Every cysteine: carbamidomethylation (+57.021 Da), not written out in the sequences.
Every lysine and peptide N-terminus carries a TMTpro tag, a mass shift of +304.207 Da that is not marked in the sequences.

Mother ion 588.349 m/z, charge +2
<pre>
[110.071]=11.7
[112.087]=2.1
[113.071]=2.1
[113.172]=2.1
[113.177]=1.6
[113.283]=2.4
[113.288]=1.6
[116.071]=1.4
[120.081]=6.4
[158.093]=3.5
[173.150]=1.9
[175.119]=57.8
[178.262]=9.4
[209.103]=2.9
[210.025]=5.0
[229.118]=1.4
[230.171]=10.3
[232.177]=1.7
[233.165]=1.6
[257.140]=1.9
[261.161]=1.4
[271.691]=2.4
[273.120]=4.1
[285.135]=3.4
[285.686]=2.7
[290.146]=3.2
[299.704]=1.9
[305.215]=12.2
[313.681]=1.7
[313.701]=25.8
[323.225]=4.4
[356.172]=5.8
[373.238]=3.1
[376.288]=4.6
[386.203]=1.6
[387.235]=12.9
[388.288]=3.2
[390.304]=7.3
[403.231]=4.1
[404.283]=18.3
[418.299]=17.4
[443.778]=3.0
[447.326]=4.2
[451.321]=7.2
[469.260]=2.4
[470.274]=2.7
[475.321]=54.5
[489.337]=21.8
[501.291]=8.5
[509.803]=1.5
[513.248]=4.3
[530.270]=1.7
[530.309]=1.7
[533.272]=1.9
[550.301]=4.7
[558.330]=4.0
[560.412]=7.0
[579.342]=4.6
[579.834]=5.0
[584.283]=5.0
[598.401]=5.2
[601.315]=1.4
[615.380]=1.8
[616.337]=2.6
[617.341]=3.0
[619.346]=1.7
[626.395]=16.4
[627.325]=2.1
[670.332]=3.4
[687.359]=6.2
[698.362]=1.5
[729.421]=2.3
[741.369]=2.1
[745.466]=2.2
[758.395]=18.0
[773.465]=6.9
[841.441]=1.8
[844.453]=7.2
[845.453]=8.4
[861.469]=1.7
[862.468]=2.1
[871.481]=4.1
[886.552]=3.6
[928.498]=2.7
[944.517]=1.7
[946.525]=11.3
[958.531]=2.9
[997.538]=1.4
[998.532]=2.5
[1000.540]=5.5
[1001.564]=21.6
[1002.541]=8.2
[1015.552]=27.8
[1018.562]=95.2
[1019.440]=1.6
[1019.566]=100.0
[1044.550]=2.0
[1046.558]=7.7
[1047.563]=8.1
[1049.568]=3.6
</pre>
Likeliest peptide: IAHFLDR
Match confidence: firm, 99%
Modifications: only the fixed ones; Formula: C48[13C]7H87N13[15N]2O13; Calculated monoisotopic mass: 1174.6783 Da; Explained intensity: 32%; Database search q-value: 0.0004; From protein: Eukaryotic translation initiation factor 3 subunit E (Eif3e, P60229); Position in protein: 10-16; Organism: Mus musculus; Measured neutral mass: 1174.683 Da
Fragment matches: 110.071 [imm H] | 112.087 [imm R-NH3] | 120.081 [imm F] | 158.093 [y1-NH3] | 175.119 [y1] | 273.120 [y2-NH3] | 290.146 [y2] | 305.215 [cleaved tag] | 356.172 [int. AHF] | 386.203 [y3-NH3] | 387.235 [b4^2] | 390.304 [a1] | 403.231 [y3] | 418.299 [b1] | 443.778 [b5^2] | 489.337 [b2] | 501.291 [b6^2] | 513.248 [int. HFLD] | 533.272 [y4-NH3] | 550.301 [y4] | 579.342 [parent-H2O^2] | 579.834 [parent-NH3^2] | 598.401 [a3] | 626.395 [b3] | 670.332 [y5-NH3] | 687.359 [y5] | 741.369 [y6-NH3] | 745.466 [a4] | 758.395 [y6] | 773.465 [b4] | 886.552 [b5]

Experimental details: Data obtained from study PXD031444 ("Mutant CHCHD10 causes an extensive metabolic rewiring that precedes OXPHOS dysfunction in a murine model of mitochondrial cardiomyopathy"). The sample material stems from Mus musculus. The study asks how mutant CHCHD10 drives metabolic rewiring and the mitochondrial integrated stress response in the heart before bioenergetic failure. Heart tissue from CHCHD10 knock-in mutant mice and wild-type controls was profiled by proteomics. Protein cleavage by trypsin. Run on Orbitrap Fusion Lumos, fragmented with HCD.